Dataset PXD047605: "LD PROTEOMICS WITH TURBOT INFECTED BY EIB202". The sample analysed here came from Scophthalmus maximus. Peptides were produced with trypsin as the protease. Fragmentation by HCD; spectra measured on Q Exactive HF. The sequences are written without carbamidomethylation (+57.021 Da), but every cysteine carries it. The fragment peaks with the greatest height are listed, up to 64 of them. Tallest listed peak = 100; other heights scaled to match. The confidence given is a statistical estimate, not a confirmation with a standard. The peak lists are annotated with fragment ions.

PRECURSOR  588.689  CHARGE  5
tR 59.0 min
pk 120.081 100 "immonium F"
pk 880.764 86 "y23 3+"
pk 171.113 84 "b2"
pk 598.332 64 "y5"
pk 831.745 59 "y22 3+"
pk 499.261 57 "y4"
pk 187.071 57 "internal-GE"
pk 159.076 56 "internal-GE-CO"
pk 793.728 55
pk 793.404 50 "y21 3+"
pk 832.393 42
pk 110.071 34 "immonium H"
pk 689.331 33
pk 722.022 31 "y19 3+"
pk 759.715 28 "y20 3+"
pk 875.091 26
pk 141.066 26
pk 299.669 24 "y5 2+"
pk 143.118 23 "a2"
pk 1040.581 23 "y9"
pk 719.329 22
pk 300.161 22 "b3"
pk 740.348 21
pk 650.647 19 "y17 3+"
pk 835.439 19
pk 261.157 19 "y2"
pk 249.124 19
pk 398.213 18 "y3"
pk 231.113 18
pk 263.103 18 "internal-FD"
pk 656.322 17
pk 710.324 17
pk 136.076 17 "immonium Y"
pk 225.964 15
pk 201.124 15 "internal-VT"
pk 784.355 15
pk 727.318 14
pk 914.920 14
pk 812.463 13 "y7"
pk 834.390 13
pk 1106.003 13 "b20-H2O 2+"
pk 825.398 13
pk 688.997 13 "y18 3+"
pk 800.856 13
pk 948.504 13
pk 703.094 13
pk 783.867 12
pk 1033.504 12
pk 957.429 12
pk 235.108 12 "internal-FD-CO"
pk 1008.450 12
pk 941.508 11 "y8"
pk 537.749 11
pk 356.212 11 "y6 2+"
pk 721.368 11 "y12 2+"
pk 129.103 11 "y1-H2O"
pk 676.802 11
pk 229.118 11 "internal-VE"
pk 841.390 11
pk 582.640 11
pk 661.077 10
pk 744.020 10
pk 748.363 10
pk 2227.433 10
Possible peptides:
#1 LGEFDTLVDHGNEATHYVETIVTHNK (firm)
Matched intensity: 64% | Bond coverage: 17 of 25 | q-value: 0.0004 | Measured neutral mass: 2938.409 Da | Order not fixed by the main ion series: L1-G2, H10-A14, T15-Y17, N25-K26